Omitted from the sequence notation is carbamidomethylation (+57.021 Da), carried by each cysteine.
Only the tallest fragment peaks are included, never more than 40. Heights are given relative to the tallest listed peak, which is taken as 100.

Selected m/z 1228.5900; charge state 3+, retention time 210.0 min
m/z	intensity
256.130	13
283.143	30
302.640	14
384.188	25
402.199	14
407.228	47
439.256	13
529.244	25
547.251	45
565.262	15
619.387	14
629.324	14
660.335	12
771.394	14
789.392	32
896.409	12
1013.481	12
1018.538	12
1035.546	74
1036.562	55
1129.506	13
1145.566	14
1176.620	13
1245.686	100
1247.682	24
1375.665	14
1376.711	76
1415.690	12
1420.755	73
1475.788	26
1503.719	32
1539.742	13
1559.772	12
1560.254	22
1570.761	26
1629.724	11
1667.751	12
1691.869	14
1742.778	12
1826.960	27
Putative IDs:
  GATATYIEEDDVNN[+0.9840]YSIHDVVMPLPGFDVIYPK [toss-up, 40%]
  GATATYIEEDDVN[+0.9840]NYSIHDVVMPLPGFDVIYPK [toss-up, 40%]
  GATATYIEEDDVNNYSIHDVVMPLPGFDVIYPK at M+1 [long shot, 5%]
Source protein: Pseudouridylate synthase 7 homolog (PUS7, Q96PZ0) | Species: Homo sapiens | Neutral mass: 3682.748 Da
Fragment ions for the leading candidate: {"b_4-H2O": 283.143, "b_5-H2O": 384.188, "b_5": 402.199, "y_3": 407.228, "b_6-H2O": 547.251, "b_6": 565.262, "y_5": 619.387, "b_7-H2O": 660.335, "b_8-H2O": 789.392, "y_9-NH3": 1018.538, "y_9": 1035.546, "y_11": 1245.686, "y_12": 1376.711, "y_13": 1475.788, "y_26++": 1503.719, "y_27++": 1560.254, "y_16": 1826.960}

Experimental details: Sample source (organism): Homo sapiens. Sample conditions: strain: OVISE; material: cultured cells; genotype: ARID1A mutant with tet-inducible wild-type ARID1A; treatment: doxycycline (ARID1A induction); dose: 1 µg/ml; time: 96 h; medium: RPMI 1640 with 10% fetal calf serum. The digest was prepared with trypsin. Fragmentation mode: HCD.